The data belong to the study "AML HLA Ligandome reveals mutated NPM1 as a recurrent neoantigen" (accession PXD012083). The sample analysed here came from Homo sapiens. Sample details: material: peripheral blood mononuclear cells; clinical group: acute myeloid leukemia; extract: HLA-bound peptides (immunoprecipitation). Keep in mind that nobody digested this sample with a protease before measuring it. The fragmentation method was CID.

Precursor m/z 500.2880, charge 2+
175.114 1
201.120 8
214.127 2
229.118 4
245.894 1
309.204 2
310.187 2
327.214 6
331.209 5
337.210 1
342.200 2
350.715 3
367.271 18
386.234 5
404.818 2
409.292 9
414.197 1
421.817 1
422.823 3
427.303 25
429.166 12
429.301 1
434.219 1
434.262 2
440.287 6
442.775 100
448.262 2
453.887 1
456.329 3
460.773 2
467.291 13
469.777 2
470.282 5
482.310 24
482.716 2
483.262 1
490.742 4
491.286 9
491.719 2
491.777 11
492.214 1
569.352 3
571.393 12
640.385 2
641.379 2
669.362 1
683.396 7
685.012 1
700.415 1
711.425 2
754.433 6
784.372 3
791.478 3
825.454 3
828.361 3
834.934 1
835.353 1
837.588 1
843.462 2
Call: DLANVRVGR
Confidence: almost certain
Close rivals: n/a
Mods: none
Chemical formula: C41H74N16O13
Calculated monoisotopic mass: 998.5621 Da
Error: -0.7 ppm
Intensity explained: 49%
Cleavages seen: 6 of 8
Protein: Dynactin subunit 5 (DCTN5, Q9BTE1)
Location: 51-59
Observed mass: 998.561 Da
Peak labels: y8^2 at 442.78, p-17^2 at 491.78, p-18^2 at 491.29, a2 at 201.12, y6-17 at 683.40, y7-17 at 754.43, y3 at 331.21, y4-17 at 470.28, y7^2 at 386.23, b2 at 229.12, b8 at 825.45, y5-17 at 569.35, y6^2 at 350.72, y8-17^2 at 434.26, y6-17^2 at 342.20, b6 at 669.36, b4 at 414.20, y6 at 700.42